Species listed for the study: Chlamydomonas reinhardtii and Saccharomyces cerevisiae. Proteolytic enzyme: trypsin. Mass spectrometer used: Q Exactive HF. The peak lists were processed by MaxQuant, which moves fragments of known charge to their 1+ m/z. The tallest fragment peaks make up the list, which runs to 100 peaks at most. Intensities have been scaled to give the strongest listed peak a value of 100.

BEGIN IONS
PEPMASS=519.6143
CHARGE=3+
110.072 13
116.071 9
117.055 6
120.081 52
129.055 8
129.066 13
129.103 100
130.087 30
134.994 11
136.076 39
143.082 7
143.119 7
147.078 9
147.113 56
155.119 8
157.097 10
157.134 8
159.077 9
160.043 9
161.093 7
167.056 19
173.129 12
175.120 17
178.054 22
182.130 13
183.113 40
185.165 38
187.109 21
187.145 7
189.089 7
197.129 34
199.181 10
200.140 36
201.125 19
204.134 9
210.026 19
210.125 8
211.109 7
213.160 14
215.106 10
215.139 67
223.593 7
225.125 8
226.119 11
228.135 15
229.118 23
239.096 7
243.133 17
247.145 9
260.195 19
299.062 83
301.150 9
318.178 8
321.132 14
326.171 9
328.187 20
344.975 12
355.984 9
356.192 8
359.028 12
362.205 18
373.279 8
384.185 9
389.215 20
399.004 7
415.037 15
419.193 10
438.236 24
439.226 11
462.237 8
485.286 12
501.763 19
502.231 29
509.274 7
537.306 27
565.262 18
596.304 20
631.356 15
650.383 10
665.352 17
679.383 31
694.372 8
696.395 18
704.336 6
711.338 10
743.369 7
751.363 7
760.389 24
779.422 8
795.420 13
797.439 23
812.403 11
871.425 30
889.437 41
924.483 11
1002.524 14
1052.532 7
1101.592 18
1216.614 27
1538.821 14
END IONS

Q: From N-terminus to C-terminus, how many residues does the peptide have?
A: Peptide length = 14 residues.

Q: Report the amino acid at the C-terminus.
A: That is lysine (K).

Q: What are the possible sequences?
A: QVLDVLEENKANGK [firm, 99%]

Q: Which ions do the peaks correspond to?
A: y1-H2O (129.10); y1-NH3 (130.09); y1 (147.11); y2-NH3 (187.11); a2 (200.14); y2 (204.13); b2-H2O (210.13); b2-NH3 (211.11); b2 (228.14); y3-NH3 (301.15); y3 (318.18); internal VLD (328.19); y4 (389.22); b4-H2O (438.24); y9^2 (501.76); b5-H2O (537.31); y6 (631.36); b6-H2O (650.38); y12^2 (665.35); y7-NH3 (743.37); y7 (760.39); b7-H2O (779.42); b7 (797.44); y8-H2O (871.43); y8 (889.44); y9 (1002.52); y10 (1101.59); y11 (1216.61)

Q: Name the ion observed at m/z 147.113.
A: mz=147.113; ion=y1; description=the last residue (K), charge 1+

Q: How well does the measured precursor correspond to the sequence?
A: Theoretical m/z 519.6141; mass error +0.3 ppm.

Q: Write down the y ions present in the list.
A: y1, y2, y3, y4, y6, y7, y8, y9, y10, y11 and y12.

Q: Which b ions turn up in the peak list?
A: b2 and b7.